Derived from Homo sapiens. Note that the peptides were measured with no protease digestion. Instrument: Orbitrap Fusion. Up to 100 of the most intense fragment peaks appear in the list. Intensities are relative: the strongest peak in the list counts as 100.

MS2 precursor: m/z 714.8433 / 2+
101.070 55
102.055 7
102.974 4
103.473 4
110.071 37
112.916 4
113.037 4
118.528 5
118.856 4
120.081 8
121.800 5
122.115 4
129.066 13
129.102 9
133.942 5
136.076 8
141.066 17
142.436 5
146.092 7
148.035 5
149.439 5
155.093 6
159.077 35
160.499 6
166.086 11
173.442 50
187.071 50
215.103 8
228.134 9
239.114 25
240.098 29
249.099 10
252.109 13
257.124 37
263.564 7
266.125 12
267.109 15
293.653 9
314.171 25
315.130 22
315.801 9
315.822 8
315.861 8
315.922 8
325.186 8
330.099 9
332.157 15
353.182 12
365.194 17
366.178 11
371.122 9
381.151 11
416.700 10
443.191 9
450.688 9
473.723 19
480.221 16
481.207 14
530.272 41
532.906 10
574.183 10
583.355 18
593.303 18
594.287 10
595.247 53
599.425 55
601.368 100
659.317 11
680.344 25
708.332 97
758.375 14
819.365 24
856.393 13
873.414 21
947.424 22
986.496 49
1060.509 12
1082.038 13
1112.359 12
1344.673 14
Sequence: GEQQLDVEHNLF
ID confidence: 99%
Not ruled out: -
Monoisotopic mass: 1427.6681 Da | Mass error: +2.8 ppm | Matched intensity: 31% | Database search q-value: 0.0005 | Taxon: Homo sapiens | Neutral mass: 1427.672 Da
Interpreted peaks: 166.09 (y1), 530.27 (y4), 659.32 (y5), 758.38 (y6), 873.41 (y7), 986.50 (y8), 187.07 (b2), 315.13 (b3), 443.19 (b4), 856.39 (y7-NH3), 159.08 (a2), 365.19 (internal HNL), 366.18 (internal VEH), 381.15 (internal EHN), 480.22 (internal VEHN), 481.21 (internal DVEH), 101.07 (Imm-Q), 102.06 (Imm-E), 110.07 (Imm-H), 120.08 (Imm-F)